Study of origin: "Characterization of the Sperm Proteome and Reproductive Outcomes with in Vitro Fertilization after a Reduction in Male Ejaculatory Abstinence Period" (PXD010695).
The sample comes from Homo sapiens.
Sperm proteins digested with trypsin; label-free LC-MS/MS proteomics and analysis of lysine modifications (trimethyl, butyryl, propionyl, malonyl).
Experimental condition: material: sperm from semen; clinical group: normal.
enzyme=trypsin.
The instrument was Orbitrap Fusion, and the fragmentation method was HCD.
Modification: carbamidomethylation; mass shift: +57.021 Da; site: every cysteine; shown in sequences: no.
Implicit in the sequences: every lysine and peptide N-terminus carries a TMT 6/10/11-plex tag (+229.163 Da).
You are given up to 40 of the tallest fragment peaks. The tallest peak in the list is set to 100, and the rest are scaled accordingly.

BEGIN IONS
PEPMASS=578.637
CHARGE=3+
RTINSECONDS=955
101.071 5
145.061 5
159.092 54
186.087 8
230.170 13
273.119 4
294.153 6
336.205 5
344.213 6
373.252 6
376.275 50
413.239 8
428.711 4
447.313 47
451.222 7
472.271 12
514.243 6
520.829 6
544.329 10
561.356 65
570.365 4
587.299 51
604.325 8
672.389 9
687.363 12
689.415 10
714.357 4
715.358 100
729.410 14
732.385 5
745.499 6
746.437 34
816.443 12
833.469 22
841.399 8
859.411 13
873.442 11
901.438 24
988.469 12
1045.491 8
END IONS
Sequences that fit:
1. NQDQWSGQNAK (confident)
Molecular formula: C68[13C]8H118N20[15N]2O24; Bonds covered: 10 of 10; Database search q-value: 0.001; From protein: Semenogelin-2 (SEMG2, Q02383); Species: Homo sapiens; Measured neutral mass: 1732.889 Da
Peak assignments: 101.071: imm(Q) | 145.061: int SG | 159.092: imm(W) | 186.087: int GQ | 230.170: cleaved tag | 273.119: int SGQ | 344.213: b1 | 376.275: y1 | 447.313: y2 | 472.271: b2 | 544.329: y3-NH3 | 561.356: y3 | 587.299: b3 | 672.389: y4-NH3 | 687.363: a4 | 689.415: y4 | 715.358: b4 | 729.410: y5-NH3 | 746.437: y5 | 816.443: y6-NH3 | 833.469: y6 | 873.442: a5 | 901.438: b5 | 988.469: b6 | 1045.491: b7